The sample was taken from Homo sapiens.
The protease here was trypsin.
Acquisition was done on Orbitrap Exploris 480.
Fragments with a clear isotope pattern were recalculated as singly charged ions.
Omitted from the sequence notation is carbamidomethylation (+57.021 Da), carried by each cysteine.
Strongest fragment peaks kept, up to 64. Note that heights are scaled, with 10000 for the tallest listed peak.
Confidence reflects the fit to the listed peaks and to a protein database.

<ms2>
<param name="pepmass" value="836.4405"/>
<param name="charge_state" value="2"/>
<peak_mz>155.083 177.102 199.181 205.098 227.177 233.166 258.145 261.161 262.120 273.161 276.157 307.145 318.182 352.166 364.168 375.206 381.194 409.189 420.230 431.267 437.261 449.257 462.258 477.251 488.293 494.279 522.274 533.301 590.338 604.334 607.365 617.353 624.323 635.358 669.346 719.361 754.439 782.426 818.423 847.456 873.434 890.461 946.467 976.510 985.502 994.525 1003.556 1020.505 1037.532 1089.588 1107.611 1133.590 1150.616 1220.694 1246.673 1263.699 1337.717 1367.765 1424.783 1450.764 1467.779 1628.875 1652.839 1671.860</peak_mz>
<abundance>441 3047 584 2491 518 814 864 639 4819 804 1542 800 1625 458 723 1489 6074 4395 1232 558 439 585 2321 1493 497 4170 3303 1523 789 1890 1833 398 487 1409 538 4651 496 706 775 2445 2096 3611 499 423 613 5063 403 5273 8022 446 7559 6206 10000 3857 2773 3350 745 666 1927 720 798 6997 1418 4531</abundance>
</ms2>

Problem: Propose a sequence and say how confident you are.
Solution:
1) GFGFILFK[Carbamyl]DAASVEK 90%

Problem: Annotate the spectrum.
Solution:
276.157: y2
462.258: y4
533.301: y5
604.334: y6
719.361: y7
890.461: y8
1037.532: y9
1150.616: y10
1263.699: y11
1467.779: y13
205.098: b2
262.120: b3
409.189: b4
522.274: b5
635.358: b6
782.426: b7
258.145: y2-H2O
873.434: y8-NH3
1020.505: y9-NH3
1133.590: y10-NH3
1246.673: y11-NH3
1450.764: y13-NH3
617.353: b6-H2O
177.102: a2
381.194: a4
494.279: a5
607.365: a6
199.181: internal-IL-CO
227.177: internal-IL
233.166: internal-FI-CO
261.161: internal-FI
318.182: internal-GFI
352.166: internal-FGF
431.267: internal-GFIL

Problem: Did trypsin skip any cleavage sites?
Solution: Count: 0.

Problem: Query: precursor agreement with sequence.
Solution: The calculated m/z equals 836.4407; accordingly, the error equals -0.2 ppm.

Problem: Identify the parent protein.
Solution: Heterogeneous nuclear ribonucleoprotein A/B (HNRNPAB, Q99729), residues 111 to 125.

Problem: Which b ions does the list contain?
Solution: b2, b3, b4, b5, b6 and b7.